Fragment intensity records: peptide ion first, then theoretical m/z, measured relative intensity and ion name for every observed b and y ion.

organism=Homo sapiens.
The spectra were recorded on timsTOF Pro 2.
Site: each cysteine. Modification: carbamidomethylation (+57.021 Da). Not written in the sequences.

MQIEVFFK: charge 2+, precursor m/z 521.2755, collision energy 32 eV
441.250 85 y3
502.233 34 b4
540.318 63 y4
601.301 34 b5
669.361 37 y5
782.445 100 y6
910.503 33 y7

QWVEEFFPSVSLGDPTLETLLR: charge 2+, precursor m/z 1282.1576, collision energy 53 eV
315.145 100 b2
414.214 40 b3
502.335 38 y4
543.256 78 b4
672.299 34 b5
744.461 42 y6
819.367 45 b6
942.562 32 y8
966.436 45 b7
1057.589 7 y9
1114.610 27 y10
1314.726 51 y12
1413.795 13 y13
1597.880 34 y15

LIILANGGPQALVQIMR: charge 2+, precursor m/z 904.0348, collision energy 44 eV
227.175 57 b2
306.159 54 y2
340.259 99 b3
419.243 31 y3
453.344 74 b4
524.381 39 b5
547.302 85 y4
638.424 26 b6
646.370 100 y5
695.445 40 b7
752.466 23 b8
759.455 76 y6
830.492 52 y7
849.519 6 b9
958.550 10 y8
977.578 22 b10
1048.615 16 b11
1055.603 77 y9
1112.625 58 y10
1161.699 11 b12
1169.646 58 y11
1260.767 3 b13
1283.689 57 y12
1354.726 48 y13
1467.810 18 y14
1501.910 7 b15
1580.894 15 y15

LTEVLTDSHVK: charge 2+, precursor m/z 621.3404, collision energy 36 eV
344.182 100 b3
383.240 67 y3
443.250 67 b4
470.272 75 y4
556.334 43 b5
585.299 40 y5
686.347 52 y6
799.431 56 y7
898.499 46 y8
1027.542 44 y9
1128.589 55 y10

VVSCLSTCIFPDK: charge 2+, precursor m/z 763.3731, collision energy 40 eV
286.176 58 b3
359.193 100 y3
446.207 47 b4
506.261 81 y4
559.291 40 b5
619.345 48 y5
646.323 26 b6
779.376 41 y6
880.423 39 y7
907.401 34 b8
967.455 73 y8
1020.485 33 b9
1080.539 29 y9
1167.554 25 b10
1240.570 52 y10
1327.602 30 y11
1426.671 52 y12

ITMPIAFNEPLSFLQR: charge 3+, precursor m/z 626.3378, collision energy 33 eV
303.178 33 y2
416.262 20 y3
430.753 30 y7++
443.232 25 b4
556.316 31 b5
563.330 35 y4
627.353 31 b6
650.362 54 y5
763.446 38 y6
831.937 25 y14++
860.499 100 y7
888.465 36 b8
989.541 21 y8
1114.560 22 b10
1250.653 15 y10
1434.774 13 y12

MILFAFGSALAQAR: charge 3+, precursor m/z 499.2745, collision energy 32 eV
358.216 24 b3
374.215 32 y3
445.252 60 y4
505.284 25 b4
558.336 100 y5
576.321 43 b5
626.346 14 y12++
629.373 35 y6
716.405 25 y7
723.390 23 b6
773.426 34 y8
780.411 19 b7
920.495 28 y9
938.480 13 b9
991.532 15 y10
1122.602 15 b11
1138.600 20 y11

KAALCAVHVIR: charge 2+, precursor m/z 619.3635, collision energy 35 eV
384.261 52 b4
524.330 17 y4
623.399 52 y5
694.436 51 y6
714.397 32 b7
851.456 33 b8
854.466 100 y7
967.551 15 y8
1038.588 29 y9
1109.625 20 y10

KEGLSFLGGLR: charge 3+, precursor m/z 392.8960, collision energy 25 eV
258.145 30 b2
345.224 19 y3
375.219 2 y7++
402.246 100 y4
428.250 11 b4
515.282 27 b5
515.330 30 y5
662.351 21 b6
662.398 21 y6
749.430 20 y7
775.435 13 b7

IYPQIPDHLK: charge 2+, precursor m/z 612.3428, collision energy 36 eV
260.197 41 y2
397.256 28 y3
512.283 12 y4
609.336 30 y5
722.420 41 y6
850.478 41 y7
947.531 100 y8

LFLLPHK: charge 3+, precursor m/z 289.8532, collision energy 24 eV
284.172 67 y2
377.734 56 y6++
381.224 100 y3
494.309 33 y4
607.393 6 y5

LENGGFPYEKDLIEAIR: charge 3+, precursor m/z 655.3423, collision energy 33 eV
144.605 5 y2++
243.134 69 b2
479.290 66 y8++
488.283 27 y4
601.367 56 y5
625.343 51 y10++
673.869 58 y11++
682.330 44 b12++
714.451 27 y6
715.341 35 b7
747.404 43 y12++
775.914 52 y13++
804.425 40 y14++
829.478 38 y7
861.446 100 y15++
878.404 29 b8
925.968 39 y16++
957.573 37 y8
1007.447 19 b9
1086.615 19 y9
1250.569 31 b11
1346.731 23 y11

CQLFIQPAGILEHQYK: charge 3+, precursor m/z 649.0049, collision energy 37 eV
289.096 16 b2
310.176 47 y2
402.181 28 b3
438.235 32 y3
465.756 72 y7++
494.267 70 y8++
549.249 39 b4
575.294 25 y4
578.311 100 y10++
662.333 47 b5
698.883 30 y12++
704.336 65 y5
772.417 16 y13++
790.392 47 b6
817.420 50 y6
818.419 47 b14++
828.959 54 y14++
930.504 36 y7
987.526 55 y8
1015.503 5 b9
1058.563 17 y9
1155.616 30 y10
1241.671 5 b11
1283.674 46 y11